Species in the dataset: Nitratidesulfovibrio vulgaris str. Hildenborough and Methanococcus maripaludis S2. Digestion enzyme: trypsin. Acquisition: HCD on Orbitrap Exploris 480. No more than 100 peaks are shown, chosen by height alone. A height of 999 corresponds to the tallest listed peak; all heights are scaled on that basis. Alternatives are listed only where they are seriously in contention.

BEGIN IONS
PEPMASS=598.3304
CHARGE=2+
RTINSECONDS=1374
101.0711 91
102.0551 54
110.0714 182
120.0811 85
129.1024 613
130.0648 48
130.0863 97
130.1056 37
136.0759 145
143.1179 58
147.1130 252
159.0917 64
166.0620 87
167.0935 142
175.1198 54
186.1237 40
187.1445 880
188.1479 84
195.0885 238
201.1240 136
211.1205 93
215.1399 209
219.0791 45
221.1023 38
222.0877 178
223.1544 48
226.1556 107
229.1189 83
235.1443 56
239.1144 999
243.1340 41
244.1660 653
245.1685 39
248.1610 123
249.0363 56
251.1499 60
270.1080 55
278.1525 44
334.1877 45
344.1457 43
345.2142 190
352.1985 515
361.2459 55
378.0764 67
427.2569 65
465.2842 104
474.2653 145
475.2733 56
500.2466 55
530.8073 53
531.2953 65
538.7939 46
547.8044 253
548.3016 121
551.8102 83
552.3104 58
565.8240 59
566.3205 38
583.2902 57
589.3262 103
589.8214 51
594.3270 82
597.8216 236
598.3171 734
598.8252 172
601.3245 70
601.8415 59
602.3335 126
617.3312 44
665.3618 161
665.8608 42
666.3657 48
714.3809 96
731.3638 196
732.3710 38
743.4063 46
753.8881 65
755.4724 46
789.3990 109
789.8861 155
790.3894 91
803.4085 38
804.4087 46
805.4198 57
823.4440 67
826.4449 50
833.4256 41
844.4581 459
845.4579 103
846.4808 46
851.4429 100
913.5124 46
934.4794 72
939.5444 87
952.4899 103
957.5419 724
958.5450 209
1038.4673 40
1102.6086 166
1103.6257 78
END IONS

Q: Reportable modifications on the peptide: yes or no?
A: No, there is none to report.

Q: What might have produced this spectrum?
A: THLIEAWTPK
Conf.: confident
Other contenders: n/a

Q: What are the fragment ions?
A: 102.0551: E immonium; 110.0714: H immonium; 129.1024: y1-H2O+; 130.0863: y1-NH3+; 130.1056: y1-H2O+ iso1; 147.1130: y1+; 159.0917: W immonium; 211.1205: a2+; 215.1399: int(IE-CO); 221.1023: b2-H2O+; 223.1544: int(HL-CO); 226.1556: y2-H2O+; 239.1144: b2+; 243.1340: int(IE); 244.1660: y2+; 245.1685: y2+ iso1; 251.1499: int(HL); 334.1877: b3-H2O+; 345.2142: y3+; 352.1985: b3+; 427.2569: int(LIEA); 465.2842: b4+; 531.2953: y4+; 538.7939: y9-H2O++; 547.8044: y9++; 548.3016: y9++ iso1; 589.3262: p-H2O++; 594.3270: b5+; 602.3335: y5+; 665.3618: b6+; 666.3657: b6+ iso1; 823.4440: a7+; 826.4449: y7-H2O+; 833.4256: b7-H2O+; 844.4581: y7+; 845.4579: y7+ iso1; 851.4429: b7+; 934.4794: b8-H2O+; 952.4899: b8+; 957.5419: y8+; 958.5450: y8+ iso1

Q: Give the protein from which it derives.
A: A-type ATP synthase subunit I (atpI, Q6LYF2, Methanococcus maripaludis), residues 307 to 316.

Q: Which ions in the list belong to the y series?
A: y1, y2, y3, y4, y5, y7, y8 and y9.

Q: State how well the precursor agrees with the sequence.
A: Compared with the calculated m/z (598.3271), the error amounts to +5.5 ppm.

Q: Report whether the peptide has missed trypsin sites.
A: Count: 0.